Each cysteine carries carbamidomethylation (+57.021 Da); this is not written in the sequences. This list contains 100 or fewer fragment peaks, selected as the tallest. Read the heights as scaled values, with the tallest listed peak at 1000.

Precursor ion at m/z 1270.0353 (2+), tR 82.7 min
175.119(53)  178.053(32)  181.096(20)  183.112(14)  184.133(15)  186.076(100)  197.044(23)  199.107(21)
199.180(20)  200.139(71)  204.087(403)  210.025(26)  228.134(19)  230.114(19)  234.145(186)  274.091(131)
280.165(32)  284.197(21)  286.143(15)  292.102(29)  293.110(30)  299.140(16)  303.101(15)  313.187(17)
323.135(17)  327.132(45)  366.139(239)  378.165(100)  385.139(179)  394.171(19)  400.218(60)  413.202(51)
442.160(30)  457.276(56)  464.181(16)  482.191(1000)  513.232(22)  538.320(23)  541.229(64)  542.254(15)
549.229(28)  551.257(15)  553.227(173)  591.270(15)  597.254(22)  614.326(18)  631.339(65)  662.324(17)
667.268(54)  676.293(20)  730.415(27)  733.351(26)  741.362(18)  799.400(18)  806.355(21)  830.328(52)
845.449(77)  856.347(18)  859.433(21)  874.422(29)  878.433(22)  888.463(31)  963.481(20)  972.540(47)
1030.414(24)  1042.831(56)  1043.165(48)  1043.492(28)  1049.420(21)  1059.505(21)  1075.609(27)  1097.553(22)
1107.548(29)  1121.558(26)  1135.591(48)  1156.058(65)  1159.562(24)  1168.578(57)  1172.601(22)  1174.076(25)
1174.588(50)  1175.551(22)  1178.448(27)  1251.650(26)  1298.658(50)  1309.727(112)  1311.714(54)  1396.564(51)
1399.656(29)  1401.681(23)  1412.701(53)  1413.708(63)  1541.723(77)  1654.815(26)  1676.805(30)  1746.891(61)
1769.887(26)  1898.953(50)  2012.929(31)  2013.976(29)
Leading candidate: unidentified

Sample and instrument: The biological material was derived from Homo sapiens. Experimental condition: material: depleted plasma; time: baseline; treatment: none (pre-treatment); clinical group: axial spondyloarthritis, non-responder. Proteolytic enzyme: trypsin. Recorded on Q Exactive HF.